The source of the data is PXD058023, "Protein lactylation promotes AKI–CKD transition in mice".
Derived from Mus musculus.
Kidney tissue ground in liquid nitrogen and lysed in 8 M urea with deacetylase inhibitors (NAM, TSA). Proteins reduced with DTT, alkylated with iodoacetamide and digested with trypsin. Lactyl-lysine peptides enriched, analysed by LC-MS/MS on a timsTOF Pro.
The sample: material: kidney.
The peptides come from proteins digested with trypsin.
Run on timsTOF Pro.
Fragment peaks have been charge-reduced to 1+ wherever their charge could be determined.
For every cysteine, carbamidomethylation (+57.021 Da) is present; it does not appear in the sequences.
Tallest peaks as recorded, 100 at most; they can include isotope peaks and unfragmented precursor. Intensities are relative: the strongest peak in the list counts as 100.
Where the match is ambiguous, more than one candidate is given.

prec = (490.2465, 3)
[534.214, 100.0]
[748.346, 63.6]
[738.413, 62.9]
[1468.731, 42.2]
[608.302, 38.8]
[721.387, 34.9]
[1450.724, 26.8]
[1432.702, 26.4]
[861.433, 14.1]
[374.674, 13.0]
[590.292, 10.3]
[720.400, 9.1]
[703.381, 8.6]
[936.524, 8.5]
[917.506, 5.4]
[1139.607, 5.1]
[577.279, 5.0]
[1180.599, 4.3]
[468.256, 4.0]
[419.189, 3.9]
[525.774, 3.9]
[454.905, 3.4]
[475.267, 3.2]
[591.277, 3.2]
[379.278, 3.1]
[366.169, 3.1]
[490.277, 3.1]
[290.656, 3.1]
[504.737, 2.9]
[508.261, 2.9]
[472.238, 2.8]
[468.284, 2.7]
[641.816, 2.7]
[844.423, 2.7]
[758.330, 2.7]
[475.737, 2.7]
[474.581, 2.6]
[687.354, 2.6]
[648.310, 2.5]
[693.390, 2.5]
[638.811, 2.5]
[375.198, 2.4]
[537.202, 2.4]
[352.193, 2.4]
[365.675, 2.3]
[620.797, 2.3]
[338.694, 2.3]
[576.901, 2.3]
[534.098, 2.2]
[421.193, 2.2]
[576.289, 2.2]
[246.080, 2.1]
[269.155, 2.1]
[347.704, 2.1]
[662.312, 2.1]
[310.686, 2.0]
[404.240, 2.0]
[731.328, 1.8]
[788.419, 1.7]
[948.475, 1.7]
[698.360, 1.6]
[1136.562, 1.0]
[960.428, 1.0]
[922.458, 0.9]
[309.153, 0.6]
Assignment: KTSFGSLK[hydroxyisobutyryl]DEDR
Assignment confidence: 90%
Next best: nothing close
Theoretical neutral mass: 1467.7205 Da | Error: -1.9 ppm | Cleavages seen: 6 of 11 | Protein's organism: Mus musculus | Residues whose order the peaks leave open: K1-G5, D11-R12
Marked peaks:
352.193: b7-H2O++
365.675: y5-H2O++
366.169: y5-NH3++
374.674: y5++
419.189: y3
468.256: b8++
525.774: b9++
534.214: y4
590.292: b10++
591.277: b6-NH3
608.302: b6
638.811: b11-H2O++
662.312: y11-NH3++
693.390: a7
703.381: b7-H2O
721.387: b7
731.328: y5-NH3
748.346: y5
861.433: y6
917.506: b8-H2O
948.475: y7
1468.731: prec